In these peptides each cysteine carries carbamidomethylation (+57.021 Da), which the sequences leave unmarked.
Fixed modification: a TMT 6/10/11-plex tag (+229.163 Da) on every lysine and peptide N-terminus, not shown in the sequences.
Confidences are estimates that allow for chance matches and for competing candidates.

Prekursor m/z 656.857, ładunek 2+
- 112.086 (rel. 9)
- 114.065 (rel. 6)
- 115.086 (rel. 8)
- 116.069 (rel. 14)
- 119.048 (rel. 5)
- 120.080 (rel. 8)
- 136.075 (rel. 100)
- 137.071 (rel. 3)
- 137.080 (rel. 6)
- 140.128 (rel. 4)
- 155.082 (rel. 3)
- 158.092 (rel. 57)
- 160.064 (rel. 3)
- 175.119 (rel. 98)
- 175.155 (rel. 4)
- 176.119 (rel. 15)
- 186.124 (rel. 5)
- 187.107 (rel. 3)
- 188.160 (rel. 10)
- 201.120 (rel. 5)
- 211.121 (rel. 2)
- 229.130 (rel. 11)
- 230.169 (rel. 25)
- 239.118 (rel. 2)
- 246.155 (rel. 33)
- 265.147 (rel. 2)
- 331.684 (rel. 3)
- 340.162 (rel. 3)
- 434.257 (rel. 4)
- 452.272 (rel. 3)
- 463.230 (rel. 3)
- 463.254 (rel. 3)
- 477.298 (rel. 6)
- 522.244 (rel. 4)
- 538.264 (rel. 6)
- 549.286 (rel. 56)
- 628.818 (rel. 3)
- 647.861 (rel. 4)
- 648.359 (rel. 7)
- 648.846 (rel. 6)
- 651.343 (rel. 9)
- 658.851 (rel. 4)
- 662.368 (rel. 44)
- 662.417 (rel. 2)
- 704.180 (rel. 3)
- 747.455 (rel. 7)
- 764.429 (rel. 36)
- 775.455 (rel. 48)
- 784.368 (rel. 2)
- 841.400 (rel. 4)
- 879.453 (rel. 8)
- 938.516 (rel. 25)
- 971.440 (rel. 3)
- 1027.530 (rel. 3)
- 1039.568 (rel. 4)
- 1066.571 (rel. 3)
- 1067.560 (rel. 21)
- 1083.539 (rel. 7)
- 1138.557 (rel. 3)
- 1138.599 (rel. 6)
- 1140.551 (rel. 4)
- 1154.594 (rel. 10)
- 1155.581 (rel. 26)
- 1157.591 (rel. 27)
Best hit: GFDIIYEAR
Estimated confidence: 99%
Modified residues: only the fixed ones
Formula: C58[13C]4H94N13[15N]O17
Theoretical neutral mass: 1311.7026 Da
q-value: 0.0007
Source protein: Chloroplast oxygen-evolving protein 3 (HaLaN_06397, A0A699Z683)
Stretches of unproven order: G1-F2
Ions assigned:
- 112.086 (rel. 9) = immonium R-17
- 114.065 (rel. 6) = ?
- 115.086 (rel. 8) = ?
- 116.069 (rel. 14) = ?
- 119.048 (rel. 5) = ?
- 120.080 (rel. 8) = immonium F
- 136.075 (rel. 100) = immonium Y
- 137.071 (rel. 3) = ?
- 137.080 (rel. 6) = immonium Y isotope
- 140.128 (rel. 4) = ?
- 155.082 (rel. 3) = ?
- 158.092 (rel. 57) = y1-17
- 160.064 (rel. 3) = ?
- 175.119 (rel. 98) = y1
- 175.155 (rel. 4) = ?
- 176.119 (rel. 15) = ?
- 186.124 (rel. 5) = ?
- 187.107 (rel. 3) = ?
- 188.160 (rel. 10) = ?
- 201.120 (rel. 5) = ?
- 211.121 (rel. 2) = ?
- 229.130 (rel. 11) = y2-17
- 230.169 (rel. 25) = tag ion
- 239.118 (rel. 2) = ?
- 246.155 (rel. 33) = y2
- 265.147 (rel. 2) = ?
- 331.684 (rel. 3) = ?
- 340.162 (rel. 3) = ?
- 434.257 (rel. 4) = b2
- 452.272 (rel. 3) = ?
- 463.230 (rel. 3) = ?
- 463.254 (rel. 3) = ?
- 477.298 (rel. 6) = ?
- 522.244 (rel. 4) = ?
- 538.264 (rel. 6) = y4
- 549.286 (rel. 56) = b3
- 628.818 (rel. 3) = ?
- 647.861 (rel. 4) = ?
- 648.359 (rel. 7) = ?
- 648.846 (rel. 6) = ?
- 651.343 (rel. 9) = y5
- 658.851 (rel. 4) = ?
- 662.368 (rel. 44) = b4
- 662.417 (rel. 2) = ?
- 704.180 (rel. 3) = ?
- 747.455 (rel. 7) = a5
- 764.429 (rel. 36) = y6
- 775.455 (rel. 48) = b5
- 784.368 (rel. 2) = ?
- 841.400 (rel. 4) = ?
- 879.453 (rel. 8) = y7
- 938.516 (rel. 25) = b6
- 971.440 (rel. 3) = ?
- 1027.530 (rel. 3) = ?
- 1039.568 (rel. 4) = a7
- 1066.571 (rel. 3) = ?
- 1067.560 (rel. 21) = b7
- 1083.539 (rel. 7) = ?
- 1138.557 (rel. 3) = ?
- 1138.599 (rel. 6) = b8
- 1140.551 (rel. 4) = ?
- 1154.594 (rel. 10) = ?
- 1155.581 (rel. 26) = ?
- 1157.591 (rel. 27) = ?

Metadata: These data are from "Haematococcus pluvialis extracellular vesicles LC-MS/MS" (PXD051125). Sample details: organism: Haematococcus pluvialis; material: extracellular vesicles from culture medium; treatment: high light (350 µmol/m2/s) and sodium acetate (45 mM) stress; extract: exosome protein extraction kit, tryptic peptides; method: TMT labelling, HPLC fractionation, LC-MS/MS. Enzyme: trypsin.